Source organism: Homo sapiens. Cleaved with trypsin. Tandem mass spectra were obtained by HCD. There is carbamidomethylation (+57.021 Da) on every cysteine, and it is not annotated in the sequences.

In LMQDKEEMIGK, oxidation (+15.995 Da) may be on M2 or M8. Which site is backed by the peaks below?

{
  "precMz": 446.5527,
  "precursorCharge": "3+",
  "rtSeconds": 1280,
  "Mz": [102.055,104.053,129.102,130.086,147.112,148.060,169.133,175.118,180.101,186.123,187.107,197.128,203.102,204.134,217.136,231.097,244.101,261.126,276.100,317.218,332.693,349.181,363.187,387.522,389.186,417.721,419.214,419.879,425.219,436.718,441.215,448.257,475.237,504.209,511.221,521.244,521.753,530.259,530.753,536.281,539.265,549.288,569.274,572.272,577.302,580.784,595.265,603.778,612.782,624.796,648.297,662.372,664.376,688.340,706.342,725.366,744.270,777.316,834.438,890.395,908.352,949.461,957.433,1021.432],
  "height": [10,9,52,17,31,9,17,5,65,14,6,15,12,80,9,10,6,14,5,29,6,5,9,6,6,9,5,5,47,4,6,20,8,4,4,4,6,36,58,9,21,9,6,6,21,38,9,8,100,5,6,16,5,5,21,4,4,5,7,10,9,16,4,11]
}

The modified residue is M2: LM[Oxidation]QDKEEMIGK. Fits M2, not M8: y9^2+ at 539.265, y5 at 577.302 and y6 at 706.342.

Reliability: 0.99
Matched peaks: 147.112 = y1 +K, 204.134 = y2 +G, 317.218 = y3 +I, 448.257 = y4 +M, 577.302 = y5 +E, 706.342 = y6 +E, 834.438 = y7 +K, 417.721 = y7^2+, 949.461 = y8 +D, 475.237 = y8^2+, 539.265 = y9^2+ +Q, 612.782 = y10^2+ +M[Oxidation], 261.126 = b2 +LM[Oxidation], 389.186 = b3 +Q, 504.209 = b4 +D, 890.395 = b7 +KEE, 1021.432 = b8 +M, 511.221 = b8^2+, 129.102 = y1-H2O, 130.086 = y1-NH3, 186.123 = y2-H2O, 187.107 = y2-NH3, 530.259 = y9-H2O^2+, 530.753 = y9-NH3^2+, 580.784 = y10-CH4SO^2+, 603.778 = y10-H2O^2+, 197.128 = b2-CH4SO, 957.433 = b8-CH4SO, 425.219 = prec-CH4SO^3+, 276.100 = internal M[Oxidation]Q, 102.055 = Imm-E, 104.053 = Imm-M